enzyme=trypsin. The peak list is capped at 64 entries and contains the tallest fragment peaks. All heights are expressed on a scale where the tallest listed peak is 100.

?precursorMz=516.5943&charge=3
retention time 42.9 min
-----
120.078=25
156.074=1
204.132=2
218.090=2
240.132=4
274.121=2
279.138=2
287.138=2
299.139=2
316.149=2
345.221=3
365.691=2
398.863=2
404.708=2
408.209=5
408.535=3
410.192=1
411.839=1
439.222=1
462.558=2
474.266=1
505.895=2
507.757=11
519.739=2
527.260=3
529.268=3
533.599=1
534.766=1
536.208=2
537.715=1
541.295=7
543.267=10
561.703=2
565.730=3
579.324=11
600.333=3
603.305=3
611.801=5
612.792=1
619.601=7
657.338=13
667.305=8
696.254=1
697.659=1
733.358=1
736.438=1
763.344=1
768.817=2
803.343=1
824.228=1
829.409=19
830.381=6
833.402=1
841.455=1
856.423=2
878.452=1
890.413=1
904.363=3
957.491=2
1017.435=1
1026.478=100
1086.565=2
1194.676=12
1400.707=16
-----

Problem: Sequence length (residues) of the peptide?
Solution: Length: 13 residues.

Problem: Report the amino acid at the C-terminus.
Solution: It is arginine (R).

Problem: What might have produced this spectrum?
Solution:
1. FSNLEKPEEVAER (confidence 0.99)

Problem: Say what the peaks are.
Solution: {"y2-NH3": 287.138, "y4": 474.266, "y9-H2O(2+)": 534.766, "y5": 603.305, "y11(2+)": 657.338, "y7": 829.409, "y8": 957.491, "y12": 1400.707}

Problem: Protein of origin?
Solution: Uncharacterized protein (CPM_1695, A0A1N5W9T0), residues 10 to 22.

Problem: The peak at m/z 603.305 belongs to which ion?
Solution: Ion y5 is the peak at m/z 603.305: the last 5 residues (EVAER), charge 1+.

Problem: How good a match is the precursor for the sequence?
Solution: The calculated m/z equals 516.5949; accordingly, the error equals -1.1 ppm.